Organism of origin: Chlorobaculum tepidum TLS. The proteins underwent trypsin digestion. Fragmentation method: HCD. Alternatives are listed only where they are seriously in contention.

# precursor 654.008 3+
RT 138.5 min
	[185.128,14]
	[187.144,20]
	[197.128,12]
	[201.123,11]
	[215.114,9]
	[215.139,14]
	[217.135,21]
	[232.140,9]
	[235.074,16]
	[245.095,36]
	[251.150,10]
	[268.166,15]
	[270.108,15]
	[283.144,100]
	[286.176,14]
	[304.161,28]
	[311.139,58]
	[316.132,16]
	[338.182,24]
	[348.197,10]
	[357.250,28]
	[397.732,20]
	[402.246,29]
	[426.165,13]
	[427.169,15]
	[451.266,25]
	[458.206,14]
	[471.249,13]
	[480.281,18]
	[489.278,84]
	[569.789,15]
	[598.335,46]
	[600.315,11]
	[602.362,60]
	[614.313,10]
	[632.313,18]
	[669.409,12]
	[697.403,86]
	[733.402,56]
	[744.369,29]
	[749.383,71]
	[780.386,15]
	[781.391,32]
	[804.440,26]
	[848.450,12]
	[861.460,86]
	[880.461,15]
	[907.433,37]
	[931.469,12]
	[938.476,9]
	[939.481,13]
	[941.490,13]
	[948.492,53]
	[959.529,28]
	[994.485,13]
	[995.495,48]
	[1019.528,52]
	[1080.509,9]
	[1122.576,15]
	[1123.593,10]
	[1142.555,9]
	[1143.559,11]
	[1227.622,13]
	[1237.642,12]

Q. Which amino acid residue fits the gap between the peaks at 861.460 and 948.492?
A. Subtraction gives 87.032, which matches the residue mass of serine (S) (87.032).

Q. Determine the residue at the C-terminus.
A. Arginine, symbol R.

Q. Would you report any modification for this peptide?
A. Yes, this peptide has oxidation on M8.

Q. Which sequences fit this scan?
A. {"VTHLFVPM[Oxidation]ASGAMISGIGR": "high"}

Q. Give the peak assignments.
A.
- 197.13: VP internal
- 201.12: b2+
- 215.11: y2-NH3+
- 217.14: b4-H2O++
- 232.14: y2+
- 245.10: PM[Oxidation] internal
- 251.15: HL internal
- 316.13: PM[Oxidation]A internal
- 338.18: b3+
- 397.73: b7++
- 402.25: y4+
- 451.27: b4+
- 471.25: b8++
- 489.28: y5+
- 569.79: b11-H2O++
- 598.34: b5+
- 600.32: y13-CH4SO++
- 602.36: y6+
- 614.31: b12++
- 632.31: y13++
- 669.41: a6+
- 697.40: b6+
- 733.40: y7+
- 804.44: y8+
- 861.46: y9+
- 931.47: y10-NH3+
- 941.49: b8+
- 948.49: y10+
- 1019.53: y11+
- 1227.62: b12+

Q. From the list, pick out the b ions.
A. b2, b3, b4, b5, b6, b7, b8 and b12.

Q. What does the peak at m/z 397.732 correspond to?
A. At m/z 397.732: b7++, corresponding to the first 7 residues (VTHLFVP), charge 2+.

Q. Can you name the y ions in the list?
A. y2, y4, y5, y6, y7, y8, y9, y10, y11 and y13.

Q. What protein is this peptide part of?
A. Cysteine synthase/cystathionine beta-synthase family protein (CT1921, Q8KB68), residues 171 to 189.